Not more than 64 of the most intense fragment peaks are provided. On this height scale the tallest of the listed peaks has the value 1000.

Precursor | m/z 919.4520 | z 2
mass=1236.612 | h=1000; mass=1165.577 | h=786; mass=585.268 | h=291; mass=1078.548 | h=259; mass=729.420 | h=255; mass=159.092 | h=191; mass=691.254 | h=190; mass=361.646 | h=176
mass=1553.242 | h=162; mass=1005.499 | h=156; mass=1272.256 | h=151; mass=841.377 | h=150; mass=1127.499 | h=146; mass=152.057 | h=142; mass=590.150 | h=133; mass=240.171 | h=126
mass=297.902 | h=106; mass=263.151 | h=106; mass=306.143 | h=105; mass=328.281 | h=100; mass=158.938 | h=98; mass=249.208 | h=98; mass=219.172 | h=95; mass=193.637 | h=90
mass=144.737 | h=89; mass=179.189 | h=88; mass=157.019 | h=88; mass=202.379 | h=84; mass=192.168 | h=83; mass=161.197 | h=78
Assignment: GPSFNVASPESDFGVSLK (prob. 0.60); another sequence or form (prob. 0.40)
Assignments: 585.268 -> b6-NH3, 1078.548 -> y10, 1165.577 -> y11, 1236.612 -> y12

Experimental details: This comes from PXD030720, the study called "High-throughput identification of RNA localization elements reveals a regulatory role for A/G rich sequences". organism=Mus musculus. The sample: material: RNA pull-down eluate from differentiated neuronal cell lysate; extract: desthiobiotinylated RNA affinity purification. Digestion protease: trypsin. Run on Q Exactive HF. Processing: isotope clusters collapsed and converted to charge 1; other peaks left as measured.